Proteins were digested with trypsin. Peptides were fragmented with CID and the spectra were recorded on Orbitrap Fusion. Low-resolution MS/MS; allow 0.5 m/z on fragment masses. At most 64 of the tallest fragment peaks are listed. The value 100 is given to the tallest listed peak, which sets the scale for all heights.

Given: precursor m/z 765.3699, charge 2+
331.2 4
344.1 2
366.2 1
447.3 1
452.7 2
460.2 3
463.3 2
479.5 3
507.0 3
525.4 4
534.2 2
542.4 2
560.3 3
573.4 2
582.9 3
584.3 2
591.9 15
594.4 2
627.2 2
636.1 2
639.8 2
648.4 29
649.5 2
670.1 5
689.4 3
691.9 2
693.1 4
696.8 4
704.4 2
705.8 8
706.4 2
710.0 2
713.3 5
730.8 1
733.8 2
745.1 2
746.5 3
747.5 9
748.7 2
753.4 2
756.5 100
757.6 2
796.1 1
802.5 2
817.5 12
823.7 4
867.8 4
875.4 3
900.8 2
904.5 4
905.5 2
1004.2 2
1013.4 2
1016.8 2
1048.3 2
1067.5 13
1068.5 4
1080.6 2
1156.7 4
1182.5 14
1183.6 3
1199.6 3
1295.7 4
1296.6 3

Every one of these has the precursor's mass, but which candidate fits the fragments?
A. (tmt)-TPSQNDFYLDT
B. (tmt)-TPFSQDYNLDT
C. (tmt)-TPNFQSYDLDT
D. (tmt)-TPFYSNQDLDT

Answer: C

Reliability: almost certain, 99%
Peak labels:
y6	713.3
y10	1199.6
b1	331.2
b4	689.4
b5	817.5
b6	904.5
b7	1067.5
b8	1182.5
b9	1295.7
b3-NH3	525.4
prec-H2O^2	756.5
b6 iso1	905.5
b7 iso1	1068.5
b8 iso1	1183.6
b9 iso1	1296.6